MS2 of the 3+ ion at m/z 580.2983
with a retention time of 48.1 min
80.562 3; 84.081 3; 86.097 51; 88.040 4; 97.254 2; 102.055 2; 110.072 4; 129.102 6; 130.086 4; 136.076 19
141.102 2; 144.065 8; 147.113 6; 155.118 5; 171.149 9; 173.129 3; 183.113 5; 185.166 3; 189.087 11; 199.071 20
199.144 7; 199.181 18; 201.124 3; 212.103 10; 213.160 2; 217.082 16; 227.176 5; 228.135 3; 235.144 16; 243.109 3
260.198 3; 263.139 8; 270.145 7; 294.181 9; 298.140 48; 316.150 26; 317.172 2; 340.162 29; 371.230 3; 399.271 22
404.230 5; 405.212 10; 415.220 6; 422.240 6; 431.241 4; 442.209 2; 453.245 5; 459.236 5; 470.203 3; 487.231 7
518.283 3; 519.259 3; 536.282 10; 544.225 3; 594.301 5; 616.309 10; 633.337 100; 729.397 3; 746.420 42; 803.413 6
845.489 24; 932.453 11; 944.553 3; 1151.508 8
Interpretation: LIYVVGNEQEYHFK [fairly confident, 90%]
Elemental formula: C82H119N19O23
Theoretical neutral mass: 1737.8726 Da
Intensity explained: 21%
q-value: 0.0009
Protein match: Arginine--tRNA ligase (argS, A0AAE6IVN8)
Residues the ladder does not order: Y3-V5, G6-E10
Fragment ions:
ion	m/z
imm K-NH3	84.08
imm L/I	86.10
imm E	102.06
imm H	110.07
y1-H2O	129.10
y1-NH3	130.09
imm Y	136.08
y1	147.11
a2	199.18
b2	227.18
y2	294.18
y3	431.24
y4	594.30
y9	1151.51
Probably co-isolated: DTVVLPNQFK [z=2] - b2 217.08, b3 316.15, b4 415.22, y3 422.24, y4 536.28, y5 633.34, y6 746.42, y7 845.49, y8 944.55

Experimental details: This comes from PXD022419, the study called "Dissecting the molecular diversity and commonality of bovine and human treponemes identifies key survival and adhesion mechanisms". Enzymatic digestion was performed using trypsin. The spectra were recorded on Q Exactive.